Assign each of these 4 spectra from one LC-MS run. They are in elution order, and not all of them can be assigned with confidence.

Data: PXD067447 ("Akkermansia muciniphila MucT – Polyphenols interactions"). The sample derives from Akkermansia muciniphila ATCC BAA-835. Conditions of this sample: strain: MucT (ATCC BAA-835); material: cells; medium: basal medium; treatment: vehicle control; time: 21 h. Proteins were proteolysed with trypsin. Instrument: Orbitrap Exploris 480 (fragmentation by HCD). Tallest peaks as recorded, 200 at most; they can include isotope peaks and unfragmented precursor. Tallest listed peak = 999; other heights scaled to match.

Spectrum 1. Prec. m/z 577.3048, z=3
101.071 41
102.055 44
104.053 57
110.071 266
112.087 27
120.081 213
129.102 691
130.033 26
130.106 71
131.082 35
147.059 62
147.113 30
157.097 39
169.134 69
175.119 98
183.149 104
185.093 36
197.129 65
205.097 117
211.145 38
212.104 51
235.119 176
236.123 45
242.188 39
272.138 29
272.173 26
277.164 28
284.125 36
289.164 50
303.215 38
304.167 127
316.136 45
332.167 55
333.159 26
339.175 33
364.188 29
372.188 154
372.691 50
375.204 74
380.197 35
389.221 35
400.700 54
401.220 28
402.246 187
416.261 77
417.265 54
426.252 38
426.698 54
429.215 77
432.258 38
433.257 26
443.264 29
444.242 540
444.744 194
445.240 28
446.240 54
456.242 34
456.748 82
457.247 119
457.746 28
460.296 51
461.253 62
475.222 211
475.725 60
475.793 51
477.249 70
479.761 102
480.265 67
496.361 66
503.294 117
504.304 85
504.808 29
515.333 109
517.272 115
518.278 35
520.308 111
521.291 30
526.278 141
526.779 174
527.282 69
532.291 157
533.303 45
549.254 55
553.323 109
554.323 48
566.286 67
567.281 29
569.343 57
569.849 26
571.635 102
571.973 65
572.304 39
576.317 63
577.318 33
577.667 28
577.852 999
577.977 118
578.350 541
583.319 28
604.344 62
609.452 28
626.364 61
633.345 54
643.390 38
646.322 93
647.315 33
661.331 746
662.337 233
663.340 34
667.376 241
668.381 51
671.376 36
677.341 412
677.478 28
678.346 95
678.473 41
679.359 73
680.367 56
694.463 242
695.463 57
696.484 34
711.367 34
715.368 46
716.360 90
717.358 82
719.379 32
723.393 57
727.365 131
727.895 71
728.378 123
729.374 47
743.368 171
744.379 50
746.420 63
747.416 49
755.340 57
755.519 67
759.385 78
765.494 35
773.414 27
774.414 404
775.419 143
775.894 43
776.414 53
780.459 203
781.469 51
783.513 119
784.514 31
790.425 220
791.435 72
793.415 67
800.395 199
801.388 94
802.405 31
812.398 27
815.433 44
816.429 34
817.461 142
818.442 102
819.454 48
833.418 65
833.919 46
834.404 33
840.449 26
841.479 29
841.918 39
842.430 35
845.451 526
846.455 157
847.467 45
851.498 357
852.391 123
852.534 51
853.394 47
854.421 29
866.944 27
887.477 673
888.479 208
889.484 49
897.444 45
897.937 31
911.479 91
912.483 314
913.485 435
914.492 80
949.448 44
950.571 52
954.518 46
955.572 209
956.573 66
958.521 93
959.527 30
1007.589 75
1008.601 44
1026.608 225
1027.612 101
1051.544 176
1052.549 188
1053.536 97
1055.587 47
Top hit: HPSMLIPNLC[Propionamide]HGLAR
Reliability: low
Peaks accounted for: 175.119: y(1), 416.261: y(4), 553.323: y(5), 277.164: y(5)^2, 727.365: y(6), 364.188: y(6)^2, 840.449: y(7), 1051.544: y(9), 526.278: y(9)^2, 235.119: b(2), 679.359: b(6), 677.341: b(12)-18^2, 571.635: prec-17^3, 104.053: immonium M, 110.071: immonium H, 112.087: immonium R-17, 236.123: b(2) M+1, 526.779: y(9)^2 M+1, 527.282: y(9)^2 M+2, 554.323: y(5) M+1, 571.973: prec-17^3 M+1, 572.304: prec-17^3 M+2, 680.367: b(6) M+1, 1052.549: y(9) M+1

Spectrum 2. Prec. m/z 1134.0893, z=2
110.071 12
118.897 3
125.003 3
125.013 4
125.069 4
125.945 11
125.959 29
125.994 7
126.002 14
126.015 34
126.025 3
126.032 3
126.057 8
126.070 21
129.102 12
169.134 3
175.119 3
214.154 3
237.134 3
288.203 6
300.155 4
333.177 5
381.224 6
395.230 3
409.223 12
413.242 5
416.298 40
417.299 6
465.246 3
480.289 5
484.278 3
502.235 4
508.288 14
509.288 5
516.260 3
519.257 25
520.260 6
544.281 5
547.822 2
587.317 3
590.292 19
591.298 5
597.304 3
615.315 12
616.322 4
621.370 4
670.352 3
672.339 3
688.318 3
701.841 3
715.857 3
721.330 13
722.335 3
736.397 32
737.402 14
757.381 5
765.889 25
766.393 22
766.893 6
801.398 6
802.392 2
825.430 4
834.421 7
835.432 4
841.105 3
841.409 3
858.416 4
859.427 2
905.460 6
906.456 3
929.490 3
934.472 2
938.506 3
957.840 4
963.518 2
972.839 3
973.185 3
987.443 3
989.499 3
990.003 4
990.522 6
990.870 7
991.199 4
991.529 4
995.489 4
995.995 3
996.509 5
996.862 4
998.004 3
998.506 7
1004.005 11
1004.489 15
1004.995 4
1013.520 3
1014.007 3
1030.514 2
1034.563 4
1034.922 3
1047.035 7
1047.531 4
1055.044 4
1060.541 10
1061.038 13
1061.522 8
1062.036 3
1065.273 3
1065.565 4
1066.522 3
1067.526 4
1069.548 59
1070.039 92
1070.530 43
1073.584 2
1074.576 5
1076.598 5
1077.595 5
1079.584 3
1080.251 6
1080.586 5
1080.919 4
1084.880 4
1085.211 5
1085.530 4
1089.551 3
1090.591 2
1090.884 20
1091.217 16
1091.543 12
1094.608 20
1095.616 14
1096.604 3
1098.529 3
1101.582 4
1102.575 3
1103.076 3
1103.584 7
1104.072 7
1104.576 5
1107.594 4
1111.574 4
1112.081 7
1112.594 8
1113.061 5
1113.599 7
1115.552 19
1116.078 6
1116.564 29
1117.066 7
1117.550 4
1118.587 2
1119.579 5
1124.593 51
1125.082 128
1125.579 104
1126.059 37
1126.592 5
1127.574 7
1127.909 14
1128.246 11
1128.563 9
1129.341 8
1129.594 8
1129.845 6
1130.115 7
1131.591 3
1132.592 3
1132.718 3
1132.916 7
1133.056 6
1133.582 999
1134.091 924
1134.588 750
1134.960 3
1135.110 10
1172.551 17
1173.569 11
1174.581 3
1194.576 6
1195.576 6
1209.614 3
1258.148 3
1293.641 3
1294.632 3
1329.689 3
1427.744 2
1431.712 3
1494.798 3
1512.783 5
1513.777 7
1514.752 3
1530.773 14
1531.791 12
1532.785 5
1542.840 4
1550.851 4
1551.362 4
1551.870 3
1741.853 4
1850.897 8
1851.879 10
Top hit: GTLHVLDSSFDRIYMDRLK with an M+1 precursor
Reliability: high
PTMs: none | Formula: C100H160N28O30S | Backbone bonds with an ion: 11 of 18 | Taxon: Akkermansia muciniphila | Order not shown by the fragments: G1-L3, S8-D11, Y14-D16
Peaks accounted for: 416.298: y(3), 825.430: y(6), 938.506: y(7), 1094.608: y(8), 1530.773: y(12), 765.889: y(12)^2, 929.490: y(15)^2, 998.004: y(16)^2, 409.223: b(4), 508.288: b(5), 621.370: b(6), 736.397: b(7), 1172.551: b(11), 1850.897: b(16), 1004.005: b(17)^2, 1060.541: b(18)^2, 129.102: y(1)-18, 1076.598: y(8)-18, 670.352: y(10)-17^2, 1512.783: y(12)-18, 757.381: y(12)-17^2, 1741.853: y(14)-17, 989.499: y(16)-17^2, 995.489: b(17)-17^2, 381.224: a(4), 480.289: a(5), 1124.593: prec-18^2, 1125.082: prec-17^2, 1133.582: prec^2, 465.246: internal HVLD, 516.260: internal MDRL, 110.071: immonium H, 417.299: y(3) M+1, 509.288: b(5) M+1, 737.402: b(7) M+1, 766.393: y(12)^2 M+1, 766.893: y(12)^2 M+2, 990.003: y(16)-17^2 M+1, 995.995: b(17)-17^2 M+1, 998.506: y(16)^2 M+1, 1061.038: b(18)^2 M+1, 1077.595: y(8)-18 M+1, 1095.616: y(8) M+1, 1125.579: prec-17^2 M+1, 1134.091: prec^2 M+1, 1134.588: prec^2 M+2, 1513.777: y(12)-18 M+1

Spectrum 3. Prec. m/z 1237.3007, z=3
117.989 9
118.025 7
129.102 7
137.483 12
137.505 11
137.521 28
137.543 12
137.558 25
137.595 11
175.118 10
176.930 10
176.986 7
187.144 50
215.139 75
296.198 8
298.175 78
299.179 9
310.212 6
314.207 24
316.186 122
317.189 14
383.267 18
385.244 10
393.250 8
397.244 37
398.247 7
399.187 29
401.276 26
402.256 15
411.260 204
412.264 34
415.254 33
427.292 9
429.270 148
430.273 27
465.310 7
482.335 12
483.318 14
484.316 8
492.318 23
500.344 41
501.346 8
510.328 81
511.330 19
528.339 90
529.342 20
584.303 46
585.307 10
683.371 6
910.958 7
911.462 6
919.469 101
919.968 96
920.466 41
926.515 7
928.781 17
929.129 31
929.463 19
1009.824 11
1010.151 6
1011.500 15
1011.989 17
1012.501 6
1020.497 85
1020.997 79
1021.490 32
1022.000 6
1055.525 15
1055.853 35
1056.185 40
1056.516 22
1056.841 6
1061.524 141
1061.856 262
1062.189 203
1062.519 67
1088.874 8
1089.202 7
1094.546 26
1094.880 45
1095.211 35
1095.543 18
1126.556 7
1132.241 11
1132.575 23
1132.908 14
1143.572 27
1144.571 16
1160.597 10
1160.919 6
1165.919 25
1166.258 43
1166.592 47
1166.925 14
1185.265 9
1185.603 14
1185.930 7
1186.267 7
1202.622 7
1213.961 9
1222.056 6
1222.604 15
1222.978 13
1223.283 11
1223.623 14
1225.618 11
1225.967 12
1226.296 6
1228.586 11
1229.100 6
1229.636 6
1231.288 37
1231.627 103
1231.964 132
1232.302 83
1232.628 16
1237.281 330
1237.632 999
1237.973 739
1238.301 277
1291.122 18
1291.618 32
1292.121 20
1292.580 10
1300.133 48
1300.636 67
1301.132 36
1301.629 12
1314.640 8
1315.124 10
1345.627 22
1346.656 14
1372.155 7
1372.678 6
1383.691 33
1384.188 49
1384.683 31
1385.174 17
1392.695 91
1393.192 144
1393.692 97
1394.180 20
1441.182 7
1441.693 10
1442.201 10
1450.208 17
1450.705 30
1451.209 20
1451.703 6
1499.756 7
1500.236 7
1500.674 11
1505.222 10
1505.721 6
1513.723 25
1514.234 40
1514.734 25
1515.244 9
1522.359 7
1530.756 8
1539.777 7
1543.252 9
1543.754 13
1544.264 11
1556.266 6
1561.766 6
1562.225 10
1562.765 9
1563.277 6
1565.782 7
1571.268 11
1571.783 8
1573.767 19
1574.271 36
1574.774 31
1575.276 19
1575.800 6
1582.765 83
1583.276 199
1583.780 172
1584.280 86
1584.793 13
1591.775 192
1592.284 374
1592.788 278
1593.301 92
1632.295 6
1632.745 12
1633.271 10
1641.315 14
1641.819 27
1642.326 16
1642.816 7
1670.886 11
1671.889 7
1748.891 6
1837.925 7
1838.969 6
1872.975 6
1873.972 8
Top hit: TLTLVPSVDGKPYALDSDGNC[Propionamide]WRVYPFIERAR
Reliability: very low
Peaks accounted for: 175.118: y(1), 402.256: y(3), 1837.925: y(14), 919.469: y(14)^2, 1020.497: y(16)^2, 1300.133: y(21)^2, 1392.695: y(23)^2, 1450.208: y(24)^2, 1543.252: y(26)^2, 1591.775: y(27)^2, 1641.315: y(28)^2, 1132.241: y(29)^3, 1165.919: y(30)^3, 215.139: b(2), 316.186: b(3), 429.270: b(4), 528.339: b(5), 926.515: b(9), 1670.886: b(16), 1872.975: b(18), 910.958: y(14)-17^2, 1011.500: y(16)-18^2, 1011.989: y(16)-17^2, 1291.122: y(21)-18^2, 1291.618: y(21)-17^2, 1383.691: y(23)-18^2, 1441.182: y(24)-18^2, 1582.765: y(27)-18^2, 1583.276: y(27)-17^2, 1632.295: y(28)-18^2, 298.175: b(3)-18, 411.260: b(4)-18, 510.328: b(5)-18, 187.144: a(2), 401.276: a(4), 500.344: a(5), 1231.288: prec-18^3, 1231.627: prec-17^3, 296.198: internal TLV-18, 310.212: internal LVP, 314.207: internal TLV, 397.244: internal LVPS, 399.187: internal PSVD, 427.292: internal LTLV, 584.303: internal PSVDGK, 299.179: b(3)-18 M+1, 317.189: b(3) M+1, 398.247: internal LVPS M+1, 412.264: b(4)-18 M+1, 430.273: b(4) M+1, 501.346: a(5) M+1, 511.330: b(5)-18 M+1, 529.342: b(5) M+1, 585.307: internal PSVDGK M+1, 911.462: y(14)-17^2 M+1, 919.968: y(14)^2 M+1, 920.466: y(14)^2 M+2, 1020.997: y(16)^2 M+1, 1021.490: y(16)^2 M+2, 1022.000: y(16)^2 M+3, 1132.575: y(29)^3 M+1, 1132.908: y(29)^3 M+2, 1166.258: y(30)^3 M+1, 1166.592: y(30)^3 M+2, 1166.925: y(30)^3 M+3, 1231.964: prec-17^3 M+1, 1232.302: prec-17^3 M+2, 1232.628: prec-17^3 M+3, 1292.121: y(21)-17^2 M+1, 1300.636: y(21)^2 M+1, 1301.132: y(21)^2 M+2, 1301.629: y(21)^2 M+3, 1384.188: y(23)-18^2 M+1, 1384.683: y(23)-18^2 M+2, 1385.174: y(23)-18^2 M+3, 1393.192: y(23)^2 M+1, 1393.692: y(23)^2 M+2, 1441.693: y(24)-18^2 M+1, 1442.201: y(24)-18^2 M+2, 1450.705: y(24)^2 M+1, 1451.209: y(24)^2 M+2, 1451.703: y(24)^2 M+3, 1543.754: y(26)^2 M+1, 1544.264: y(26)^2 M+2, 1583.780: y(27)-17^2 M+1, 1584.280: y(27)-17^2 M+2, 1584.793: y(27)-17^2 M+3, 1592.284: y(27)^2 M+1, 1592.788: y(27)^2 M+2, 1593.301: y(27)^2 M+3, 1641.819: y(28)^2 M+1, 1642.326: y(28)^2 M+2, 1642.816: y(28)^2 M+3, 1671.889: b(16) M+1, 1873.972: b(18) M+1

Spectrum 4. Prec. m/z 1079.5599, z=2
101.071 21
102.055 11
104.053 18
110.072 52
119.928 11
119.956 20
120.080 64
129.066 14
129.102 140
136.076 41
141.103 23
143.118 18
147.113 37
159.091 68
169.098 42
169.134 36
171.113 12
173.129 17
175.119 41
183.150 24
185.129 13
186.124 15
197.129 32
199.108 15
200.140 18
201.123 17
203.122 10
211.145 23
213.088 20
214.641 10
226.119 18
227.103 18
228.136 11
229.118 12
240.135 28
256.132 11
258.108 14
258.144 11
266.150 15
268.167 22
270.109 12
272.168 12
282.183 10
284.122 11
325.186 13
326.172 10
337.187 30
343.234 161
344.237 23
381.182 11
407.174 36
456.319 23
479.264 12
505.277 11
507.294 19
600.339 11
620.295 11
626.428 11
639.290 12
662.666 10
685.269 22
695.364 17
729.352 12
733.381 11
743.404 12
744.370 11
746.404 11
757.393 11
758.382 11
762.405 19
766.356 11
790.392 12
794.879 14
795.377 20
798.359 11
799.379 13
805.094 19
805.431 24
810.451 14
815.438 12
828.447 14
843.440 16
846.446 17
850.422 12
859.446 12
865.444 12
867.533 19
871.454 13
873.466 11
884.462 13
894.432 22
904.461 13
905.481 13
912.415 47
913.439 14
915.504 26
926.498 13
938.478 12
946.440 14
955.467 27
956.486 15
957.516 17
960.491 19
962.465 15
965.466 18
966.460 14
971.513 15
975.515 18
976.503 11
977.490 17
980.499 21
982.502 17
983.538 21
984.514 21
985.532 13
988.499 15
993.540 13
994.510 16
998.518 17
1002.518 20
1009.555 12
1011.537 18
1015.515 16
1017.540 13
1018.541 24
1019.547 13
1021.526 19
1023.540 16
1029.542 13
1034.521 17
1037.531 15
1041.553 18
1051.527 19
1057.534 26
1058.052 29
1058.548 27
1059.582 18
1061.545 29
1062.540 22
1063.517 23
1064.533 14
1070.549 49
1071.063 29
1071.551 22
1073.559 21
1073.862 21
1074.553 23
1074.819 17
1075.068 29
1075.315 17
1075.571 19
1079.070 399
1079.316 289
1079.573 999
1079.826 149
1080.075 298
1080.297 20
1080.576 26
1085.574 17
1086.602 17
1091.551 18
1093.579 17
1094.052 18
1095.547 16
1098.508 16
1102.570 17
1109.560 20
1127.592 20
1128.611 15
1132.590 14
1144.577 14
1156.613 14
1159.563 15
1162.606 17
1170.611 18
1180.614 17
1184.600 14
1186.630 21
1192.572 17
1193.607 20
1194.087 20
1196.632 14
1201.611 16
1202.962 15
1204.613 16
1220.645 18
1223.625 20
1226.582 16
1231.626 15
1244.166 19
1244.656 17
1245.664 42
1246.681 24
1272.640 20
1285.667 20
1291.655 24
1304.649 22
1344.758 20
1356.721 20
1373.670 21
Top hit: YGWYDKVWQAYAGLIPVK with an M+1 precursor
Reliability: medium
Peaks accounted for: 147.113: y(1), 343.234: y(3), 456.319: y(4), 626.428: y(6), 1344.758: y(12), 407.174: b(3), 685.269: b(5), 912.415: b(7), 1098.508: b(8), 1226.582: b(9), 766.356: b(12)^2, 794.879: b(13)^2, 956.486: b(16)^2, 129.102: y(1)-18, 960.491: y(16)-17^2, 894.432: b(7)-18, 1070.549: prec-17^2, 1079.070: prec^2, 101.071: immonium Q, 136.076: immonium Y, 159.091: immonium W, 344.237: y(3) M+1, 795.377: b(13)^2 M+1, 1079.573: prec^2 M+1, 1080.075: prec^2 M+2, 1080.576: prec^2 M+3